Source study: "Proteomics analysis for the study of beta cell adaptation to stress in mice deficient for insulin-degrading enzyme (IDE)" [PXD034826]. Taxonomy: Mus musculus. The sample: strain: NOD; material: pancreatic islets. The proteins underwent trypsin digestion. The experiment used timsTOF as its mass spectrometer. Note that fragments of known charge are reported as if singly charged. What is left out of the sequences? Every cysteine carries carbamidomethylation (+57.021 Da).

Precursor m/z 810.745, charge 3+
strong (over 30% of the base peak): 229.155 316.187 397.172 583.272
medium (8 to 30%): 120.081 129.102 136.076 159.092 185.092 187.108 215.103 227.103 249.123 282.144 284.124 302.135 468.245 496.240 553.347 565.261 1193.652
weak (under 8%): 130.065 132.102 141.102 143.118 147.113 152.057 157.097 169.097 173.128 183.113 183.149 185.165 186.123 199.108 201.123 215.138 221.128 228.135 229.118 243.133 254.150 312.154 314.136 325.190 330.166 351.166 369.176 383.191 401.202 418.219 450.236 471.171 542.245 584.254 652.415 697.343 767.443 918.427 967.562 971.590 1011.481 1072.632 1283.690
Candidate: IPEDEIWQPEPESLDVPARPI (confidence 0.98)
Elemental formula: C110H168N26O36
Bond coverage: 10 of 20
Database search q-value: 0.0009
Protein's organism: Mus musculus
Peaks accounted for:
ion	m/z
y1	132.10
y2	229.16
y5	553.35
y6	652.42
y7	767.44
y9	967.56
y11	1193.65
b5	584.25
b6	697.34
b8	1011.48
a2	183.15
int. DVP	312.15
int. PES	314.14
int. ESL	330.17
int. DVPA	383.19
int. PEDE	471.17
int. PESLD	542.25
imm W	159.09